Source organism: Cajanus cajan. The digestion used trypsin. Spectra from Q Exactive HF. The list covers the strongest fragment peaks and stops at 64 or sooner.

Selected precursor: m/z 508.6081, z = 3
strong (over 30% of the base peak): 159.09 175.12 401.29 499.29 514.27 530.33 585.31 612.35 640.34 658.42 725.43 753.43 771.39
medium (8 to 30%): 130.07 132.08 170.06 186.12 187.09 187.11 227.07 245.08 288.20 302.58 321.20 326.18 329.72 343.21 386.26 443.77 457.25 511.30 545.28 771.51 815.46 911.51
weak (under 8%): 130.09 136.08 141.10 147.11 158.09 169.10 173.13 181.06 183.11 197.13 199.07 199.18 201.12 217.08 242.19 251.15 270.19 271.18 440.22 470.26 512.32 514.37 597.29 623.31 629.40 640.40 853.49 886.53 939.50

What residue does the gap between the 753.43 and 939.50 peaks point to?
The gap equals 186.07 and corresponds to tryptophan (W), which has a residue mass of 186.08.

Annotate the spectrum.
* 141.10 = PA-CO internal
* 158.09 = y1-NH3
* 159.09 = W immonium
* 169.10 = PA internal
* 175.12 = y1
* 270.19 = b2
* 326.18 = y3-NH3
* 343.21 = y3
* 440.22 = y4-NH3
* 457.25 = y4
* 470.26 = b8²⁺
* 511.30 = b5
* 514.27 = y5
* 585.31 = y6
* 612.35 = a6
* 623.31 = b6-NH3
* 640.34 = b6
* 725.43 = a7
* 753.43 = b7
* 771.39 = y7
* 911.51 = a8
* 939.50 = b8

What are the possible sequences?
RIPSGELWAGNPAR [99%]